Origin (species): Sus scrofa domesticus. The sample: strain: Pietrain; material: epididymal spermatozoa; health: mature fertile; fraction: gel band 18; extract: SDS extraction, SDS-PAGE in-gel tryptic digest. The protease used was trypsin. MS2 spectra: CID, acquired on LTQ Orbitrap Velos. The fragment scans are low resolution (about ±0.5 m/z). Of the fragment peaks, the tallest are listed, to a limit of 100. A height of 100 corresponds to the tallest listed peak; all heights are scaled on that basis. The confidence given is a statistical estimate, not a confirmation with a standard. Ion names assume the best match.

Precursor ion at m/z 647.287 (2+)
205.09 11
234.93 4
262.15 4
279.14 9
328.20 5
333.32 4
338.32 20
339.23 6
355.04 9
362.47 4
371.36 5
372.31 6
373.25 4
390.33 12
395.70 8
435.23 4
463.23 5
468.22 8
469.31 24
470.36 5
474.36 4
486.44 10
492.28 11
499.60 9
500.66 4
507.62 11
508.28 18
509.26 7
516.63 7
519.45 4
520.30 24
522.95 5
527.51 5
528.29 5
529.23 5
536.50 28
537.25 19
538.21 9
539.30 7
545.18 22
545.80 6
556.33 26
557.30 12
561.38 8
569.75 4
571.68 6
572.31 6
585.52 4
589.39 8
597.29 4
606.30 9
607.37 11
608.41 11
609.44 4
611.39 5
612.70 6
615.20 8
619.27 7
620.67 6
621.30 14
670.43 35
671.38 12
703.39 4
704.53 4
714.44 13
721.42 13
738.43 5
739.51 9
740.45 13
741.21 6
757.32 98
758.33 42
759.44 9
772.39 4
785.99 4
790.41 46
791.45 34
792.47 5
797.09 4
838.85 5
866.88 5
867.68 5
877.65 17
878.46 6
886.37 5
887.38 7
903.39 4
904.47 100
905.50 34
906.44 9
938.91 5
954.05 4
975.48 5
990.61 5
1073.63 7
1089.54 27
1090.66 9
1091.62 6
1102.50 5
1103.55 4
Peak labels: [(338.32, "y2 +YR"), (469.31, "y3 +M"), (556.33, "y4 +S"), (670.43, "y5 +N"), (757.32, "y6 +S"), (904.47, "y7 +F"), (1089.54, "y9 +GQ"), (205.09, "b2 +GF"), (262.15, "b3 +G"), (390.33, "b4 +Q"), (738.43, "b7 +FSN"), (740.45, "y6-NH3"), (886.37, "y7-H2O"), (372.31, "b4-H2O"), (519.45, "b5-H2O"), (520.30, "b5-NH3"), (606.30, "b6-H2O"), (607.37, "b6-NH3"), (721.42, "b7-NH3"), (1102.50, "b10-NH3"), (470.36, "y3 M+1"), (557.30, "y4 M+1"), (671.38, "y5 M+1"), (758.33, "y6 M+1"), (905.50, "y7 M+1"), (1090.66, "y9 M+1"), (1103.55, "b10-NH3 M+1")]
Call: GFGQFSNSMYR
P(correct): 0.99
Modifications: none
Bonds covered: 8 of 10
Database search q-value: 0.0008
Species: Sus scrofa
Residues the ladder does not order: G1-F2, Y10-R11